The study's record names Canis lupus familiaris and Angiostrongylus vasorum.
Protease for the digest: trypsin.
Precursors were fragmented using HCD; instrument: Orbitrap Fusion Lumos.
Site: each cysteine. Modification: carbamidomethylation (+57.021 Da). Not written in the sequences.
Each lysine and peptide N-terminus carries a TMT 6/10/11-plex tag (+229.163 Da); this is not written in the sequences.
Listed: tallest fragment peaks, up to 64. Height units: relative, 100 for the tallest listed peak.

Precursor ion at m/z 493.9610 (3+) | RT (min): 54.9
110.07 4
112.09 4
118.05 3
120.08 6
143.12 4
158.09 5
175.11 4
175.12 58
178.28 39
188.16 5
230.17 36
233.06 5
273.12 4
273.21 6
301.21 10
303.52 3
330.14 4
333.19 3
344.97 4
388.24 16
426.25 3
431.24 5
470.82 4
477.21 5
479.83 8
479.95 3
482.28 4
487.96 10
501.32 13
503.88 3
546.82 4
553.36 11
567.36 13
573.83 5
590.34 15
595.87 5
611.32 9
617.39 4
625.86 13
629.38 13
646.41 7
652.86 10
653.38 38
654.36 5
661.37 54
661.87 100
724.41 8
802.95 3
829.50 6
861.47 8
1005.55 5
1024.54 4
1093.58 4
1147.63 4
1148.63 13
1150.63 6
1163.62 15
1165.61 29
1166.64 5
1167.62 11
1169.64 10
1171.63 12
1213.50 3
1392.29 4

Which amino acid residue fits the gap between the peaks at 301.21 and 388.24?
The residue mass of serine (S) is 87.03, which matches the gap of 87.03.

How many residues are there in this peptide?
The peptide has 9 residues.

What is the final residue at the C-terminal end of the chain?
Arginine, R.

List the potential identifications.
ASLQKFGDR
Est. probability: 99%
Alternative assignments: -

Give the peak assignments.
112.09 R-NH3 immonium, 120.08 F immonium, 158.09 y1-NH3, 175.12 y1, 230.17 tag ion, 273.12 y2-NH3, 273.21 a1, 301.21 b1, 330.14 y3-NH3, 388.24 b2, 426.25 y5 2+, 477.21 y4-NH3, 487.96 parent-H2O 3+, 501.32 b3, 546.82 y7 2+, 567.36 b6 2+, 590.34 y8 2+, 595.87 b7 2+, 629.38 b4, 653.38 b8 2+